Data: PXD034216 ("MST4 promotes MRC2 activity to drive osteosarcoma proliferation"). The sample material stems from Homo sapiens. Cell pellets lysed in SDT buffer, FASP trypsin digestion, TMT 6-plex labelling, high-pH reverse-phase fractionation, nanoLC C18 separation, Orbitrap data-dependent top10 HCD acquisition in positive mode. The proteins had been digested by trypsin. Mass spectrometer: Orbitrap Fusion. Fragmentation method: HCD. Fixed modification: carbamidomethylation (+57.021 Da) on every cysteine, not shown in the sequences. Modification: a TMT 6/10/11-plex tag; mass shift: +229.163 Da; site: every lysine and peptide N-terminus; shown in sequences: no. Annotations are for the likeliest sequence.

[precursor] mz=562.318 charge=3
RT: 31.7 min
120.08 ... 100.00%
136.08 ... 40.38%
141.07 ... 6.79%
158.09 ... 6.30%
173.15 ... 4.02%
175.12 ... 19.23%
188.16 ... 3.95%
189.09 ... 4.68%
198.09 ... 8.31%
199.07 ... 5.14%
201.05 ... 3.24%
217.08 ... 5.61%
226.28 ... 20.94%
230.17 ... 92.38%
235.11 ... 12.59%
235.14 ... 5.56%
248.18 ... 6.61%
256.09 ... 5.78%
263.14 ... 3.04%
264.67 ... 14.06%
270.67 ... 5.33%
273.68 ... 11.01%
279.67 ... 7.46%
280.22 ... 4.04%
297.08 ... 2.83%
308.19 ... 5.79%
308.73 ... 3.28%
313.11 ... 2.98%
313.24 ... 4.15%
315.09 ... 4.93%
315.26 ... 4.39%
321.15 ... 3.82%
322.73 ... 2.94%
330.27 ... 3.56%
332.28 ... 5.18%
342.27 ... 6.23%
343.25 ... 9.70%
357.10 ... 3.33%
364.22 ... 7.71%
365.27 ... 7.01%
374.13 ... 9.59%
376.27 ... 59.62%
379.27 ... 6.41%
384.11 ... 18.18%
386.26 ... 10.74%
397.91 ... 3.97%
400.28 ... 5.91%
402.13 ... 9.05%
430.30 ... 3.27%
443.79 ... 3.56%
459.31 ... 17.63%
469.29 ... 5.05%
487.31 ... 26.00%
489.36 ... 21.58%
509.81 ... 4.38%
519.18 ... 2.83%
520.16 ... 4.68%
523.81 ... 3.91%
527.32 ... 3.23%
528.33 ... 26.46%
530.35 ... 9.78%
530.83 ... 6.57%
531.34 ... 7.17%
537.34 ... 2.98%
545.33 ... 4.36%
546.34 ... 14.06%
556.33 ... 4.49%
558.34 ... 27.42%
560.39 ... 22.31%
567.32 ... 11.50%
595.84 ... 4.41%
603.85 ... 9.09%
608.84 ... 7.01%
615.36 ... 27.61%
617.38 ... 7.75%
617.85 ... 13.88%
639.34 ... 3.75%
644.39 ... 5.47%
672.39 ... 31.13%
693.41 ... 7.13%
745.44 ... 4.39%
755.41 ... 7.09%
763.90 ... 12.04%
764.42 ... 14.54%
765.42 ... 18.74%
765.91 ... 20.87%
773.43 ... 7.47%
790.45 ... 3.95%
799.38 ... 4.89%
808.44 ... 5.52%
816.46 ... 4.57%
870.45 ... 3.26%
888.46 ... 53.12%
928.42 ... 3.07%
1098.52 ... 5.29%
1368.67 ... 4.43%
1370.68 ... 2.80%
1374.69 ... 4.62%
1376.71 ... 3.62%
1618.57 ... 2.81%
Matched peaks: y1+ +R = 175.12, y5+ = 639.34, y6+ +C = 799.38, y7+ +E = 928.42, y9+ +GL = 1098.52, b2++ +KG = 322.73, b3++ +L = 379.27, b4++ +E = 443.79, b5++ +C = 523.81, b6++ +S = 567.32, b7++ +T = 617.85, y1-NH3+ = 158.09, y2-NH3+ = 321.15, b7-H2O++ = 608.84, imm Y = 136.08, intact tag = 230.17
Best match: KGLECSTLYR (probable)
Elemental formula: C68[13C]8H127N17[15N]2O21S | Calculated monoisotopic mass: 1683.9384 Da | Intensity explained: 20% | Cleavages seen: 8 of 9 | Protein match: Phosphatidylinositol 3-kinase regulatory subunit alpha (PIK3R1, P27986) | Location: 142-151 | Taxon: Homo sapiens | Measured neutral mass: 1683.932 Da | Residues the ladder does not order: L8-Y9